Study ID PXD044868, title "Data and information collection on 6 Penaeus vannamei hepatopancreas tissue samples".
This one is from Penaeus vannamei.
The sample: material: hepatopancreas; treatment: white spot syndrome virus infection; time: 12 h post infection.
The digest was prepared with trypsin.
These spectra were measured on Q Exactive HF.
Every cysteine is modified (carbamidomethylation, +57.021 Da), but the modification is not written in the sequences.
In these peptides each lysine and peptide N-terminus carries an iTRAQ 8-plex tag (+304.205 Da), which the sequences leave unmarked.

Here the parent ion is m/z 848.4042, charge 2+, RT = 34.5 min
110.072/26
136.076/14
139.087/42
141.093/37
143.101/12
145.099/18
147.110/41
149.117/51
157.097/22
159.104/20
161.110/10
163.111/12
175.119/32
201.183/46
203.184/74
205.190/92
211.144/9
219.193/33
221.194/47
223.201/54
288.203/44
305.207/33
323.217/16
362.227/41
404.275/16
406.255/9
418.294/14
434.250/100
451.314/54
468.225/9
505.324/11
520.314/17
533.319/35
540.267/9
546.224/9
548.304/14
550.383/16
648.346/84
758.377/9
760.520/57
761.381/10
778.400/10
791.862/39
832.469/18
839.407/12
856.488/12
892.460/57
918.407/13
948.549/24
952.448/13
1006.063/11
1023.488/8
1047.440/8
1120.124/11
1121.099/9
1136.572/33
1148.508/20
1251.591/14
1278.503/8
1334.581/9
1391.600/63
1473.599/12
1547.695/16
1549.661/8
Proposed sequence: GWTECGSGPGDRL - 85%
Modified residues: only the fixed ones
Elemental formula: C64[13C]7H110N21[15N]O24S
Monoisotopic mass: 1694.7989 Da
Share of listed intensity explained: 13%
Bonds covered: 6 of 12
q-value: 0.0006
Peptide ends: one end was not made by the enzyme
Peak identities: y2 = 288.203 | y8 = 758.377 | y9 = 918.407 | y10 = 1047.440 | y11 = 1148.508 | y12 = 1334.581 | b1 = 362.227 | b2 = 548.304 | b4 = 778.400 | y5-NH3 = 540.267 | b12-NH3 = 1547.695 | a2 = 520.314 | parent-H2O++ = 839.407